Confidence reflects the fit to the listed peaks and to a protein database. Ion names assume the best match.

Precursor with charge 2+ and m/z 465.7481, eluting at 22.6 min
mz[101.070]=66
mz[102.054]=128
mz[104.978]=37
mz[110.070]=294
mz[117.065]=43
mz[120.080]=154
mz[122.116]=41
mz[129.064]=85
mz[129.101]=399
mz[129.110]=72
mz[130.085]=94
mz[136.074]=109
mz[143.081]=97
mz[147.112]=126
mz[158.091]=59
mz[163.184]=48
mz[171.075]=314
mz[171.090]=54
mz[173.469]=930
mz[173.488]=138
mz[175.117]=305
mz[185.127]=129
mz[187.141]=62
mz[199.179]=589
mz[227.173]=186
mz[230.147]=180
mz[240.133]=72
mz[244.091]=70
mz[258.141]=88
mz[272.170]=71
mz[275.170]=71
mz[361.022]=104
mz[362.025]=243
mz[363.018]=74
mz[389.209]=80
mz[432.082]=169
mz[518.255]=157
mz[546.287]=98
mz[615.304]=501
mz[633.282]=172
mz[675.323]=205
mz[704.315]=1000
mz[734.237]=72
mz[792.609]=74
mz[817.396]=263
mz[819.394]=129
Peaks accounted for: y1 147.112; y2 275.170; y3 389.209; y4 518.255; y5 633.282; y6 704.315; y7 817.396; b2 227.173; y1-H2O 129.101; y1-NH3 130.085; y2-NH3 258.141; a2 199.179; Imm-Q 101.070; Imm-E 102.054
Suggested sequence: ILADENQK (99%)
PTMs: none
Formula: C39H67N11O15
Matched intensity: 40%
Bonds covered: 7 of 7

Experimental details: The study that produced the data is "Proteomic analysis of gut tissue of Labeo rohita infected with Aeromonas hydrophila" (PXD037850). Origin (species): Labeo rohita. Sample conditions: material: intestine tissue; treatment: vehicle (PBS injection); time: 48 hours post infection. Proteolysis was carried out with trypsin. Note that the data were acquired on Orbitrap Fusion with HCD fragmentation.